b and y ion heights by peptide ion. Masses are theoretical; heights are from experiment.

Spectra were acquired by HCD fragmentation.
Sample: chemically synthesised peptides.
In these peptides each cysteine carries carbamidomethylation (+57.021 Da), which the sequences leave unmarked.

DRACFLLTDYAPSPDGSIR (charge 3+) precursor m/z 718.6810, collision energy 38
175.119 14 y1+
252.105 1 b4++
272.135 2 b2+
288.203 2 y2+
322.672 13 y6++
325.639 1 b5++
343.172 2 b3+
366.188 3 y7++
375.235 1 y3+
382.181 6 b6++
414.714 4 y8++
432.257 57 y4+
438.723 1 b7++
489.247 2 b8++
503.203 7 b4+
547.283 12 y5+
644.336 34 y6+
650.271 23 b5+
731.368 16 y7+
763.356 43 b6+
828.421 100 y8+
876.440 16 b7+
899.458 13 y9+
977.487 8 b8+
1062.521 6 y10+
1092.514 67 b9+
1177.548 2 y11+
1255.578 6 b10+
1278.596 2 y12+
1326.615 4 b11+

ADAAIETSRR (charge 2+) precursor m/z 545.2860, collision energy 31
175.119 15 y1+
187.071 5 b2+
258.108 10 b3+
329.146 8 b4+
381.217 3 y6++
416.735 4 y7++
442.230 2 b5+
452.254 100 y8++
509.767 3 y9++
519.300 6 y4+
648.342 6 y5+
915.453 8 b9+

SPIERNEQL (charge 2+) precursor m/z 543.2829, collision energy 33
132.102 15 y1+
185.092 45 b2+
260.160 5 y2+
298.176 10 b3+
330.177 2 y5++
349.185 2 b6++
413.706 14 b7++
427.219 6 b4+
477.736 10 b8++
499.767 25 y8++
583.320 10 b5+
659.347 30 y5+
697.363 10 b6+
788.390 88 y6+
826.405 49 b7+
901.474 100 y7+
954.464 22 b8+
998.527 8 y8+

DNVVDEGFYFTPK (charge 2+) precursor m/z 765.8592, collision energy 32
147.113 3 y1+
230.077 100 b2+
244.166 21 y2+
329.146 35 b3+
345.213 15 y3+
428.214 2 b4+
492.282 5 y4+
655.345 5 y5+
802.413 2 y6+
859.435 8 y7+
988.477 7 y8+
1103.504 20 y9+
1202.573 15 y10+
1301.641 2 y11+

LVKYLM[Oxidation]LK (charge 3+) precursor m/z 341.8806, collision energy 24
147.113 6 y1+
213.160 6 b2+
260.197 5 y2+
382.722 1 b6++
406.241 100 y6++
407.232 12 y3+
455.775 95 y7++
504.318 2 b4+
520.316 17 y4+
683.380 79 y5+
764.438 1 b6+
811.475 7 y6+

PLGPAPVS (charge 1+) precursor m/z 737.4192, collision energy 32
211.144 12 b2+
268.166 22 b3+
302.171 100 y3+
365.218 16 b4+
373.208 6 y4+
436.255 76 b5+
470.261 18 y5+
527.282 27 y6+
533.308 11 b6+
632.377 25 b7+
640.366 8 y7+

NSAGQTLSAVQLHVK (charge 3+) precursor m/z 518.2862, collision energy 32
147.113 23 y1+
202.082 37 b2+
246.181 12 y2+
273.119 11 b3+
312.695 3 y5++
330.141 3 b4+
362.229 9 y6++
383.240 29 y3+
397.748 4 y7++
441.264 10 y8++
458.199 3 b5+
496.324 22 y4+
497.806 7 y9++
548.330 11 y10++
559.247 14 b6+
624.383 45 y5+
640.870 13 y12++
676.388 10 y13++
719.904 3 y14++
723.451 53 y6+
759.363 2 b8+
794.488 47 y7+
881.520 100 y8+
994.604 21 y9+
1095.652 15 y10+

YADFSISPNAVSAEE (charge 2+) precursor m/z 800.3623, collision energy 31
148.060 57 y1+
235.108 40 b2+
277.103 60 y2+
348.140 21 y3+
350.135 100 b3+
435.172 32 y4+
497.203 11 b4+
534.241 26 y5+
584.235 26 b5+
697.319 21 b6+
784.351 25 b7+
816.373 47 y8+
903.405 47 y9+
995.447 9 b9+
1066.484 30 b10+

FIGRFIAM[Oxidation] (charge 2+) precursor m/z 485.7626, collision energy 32
166.053 35 y1+
237.090 22 y2+
261.160 5 b2+
350.174 1 y3+
474.282 9 b4+
621.351 9 b5+
653.344 1 y5+
710.365 100 y6+
734.435 16 b6+
805.472 19 b7+
823.449 21 y7+

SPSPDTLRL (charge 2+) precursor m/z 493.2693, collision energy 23
132.102 2 y1+
185.092 74 b2+
272.124 45 b3+
288.203 3 y2+
357.711 42 y6++
369.177 1 b4+
401.227 100 y7++
401.287 5 y3+
427.722 8 b8++
449.753 65 y8++
484.204 2 b5+
502.335 13 y4+
617.362 13 y5+
714.414 99 y6+
801.446 58 y7+
898.499 2 y8+

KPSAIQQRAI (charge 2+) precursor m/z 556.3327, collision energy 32
132.102 4 y1+
226.155 20 b2+
313.187 2 b3+
359.240 3 y3+
384.224 3 b4+
455.267 5 b8++
487.299 8 y4+
490.785 3 b9++
492.285 42 y9++
497.308 3 b5+
615.357 23 y5+
625.367 2 b6+
728.441 18 y6+
799.478 23 y7+
886.510 62 y8+
983.563 100 y9+

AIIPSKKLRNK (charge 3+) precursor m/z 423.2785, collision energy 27
147.113 1 y1+
185.128 21 b2+
298.213 2 b3+
393.769 2 y6++
437.285 5 y7++
485.811 100 y8++
530.341 3 y4+
542.353 69 y9++
598.896 4 y10++
658.436 3 y5+
873.563 2 y7+

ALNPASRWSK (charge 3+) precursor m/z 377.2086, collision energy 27
147.113 6 y1+
185.128 18 b2+
234.145 3 y2+
299.171 2 b3+
367.701 5 y6++
416.227 100 y7++
420.224 1 y3+
473.249 39 y8++
529.791 3 y9++
576.325 2 y4+
663.357 18 y5+
734.394 19 y6+
831.447 15 y7+

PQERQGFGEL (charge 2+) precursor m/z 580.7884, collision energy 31
132.102 33 y1+
226.119 40 b2+
261.145 6 y2+
348.675 11 b6++
355.161 8 b3+
422.209 11 b7++
450.720 26 b8++
465.234 5 y4+
511.262 9 b4+
515.241 100 b9++
639.321 14 b5+
696.342 26 b6+
806.416 22 y7+
843.411 39 b7+
900.432 54 b8+
935.458 89 y8+
1029.475 53 b9+
1063.517 83 y9+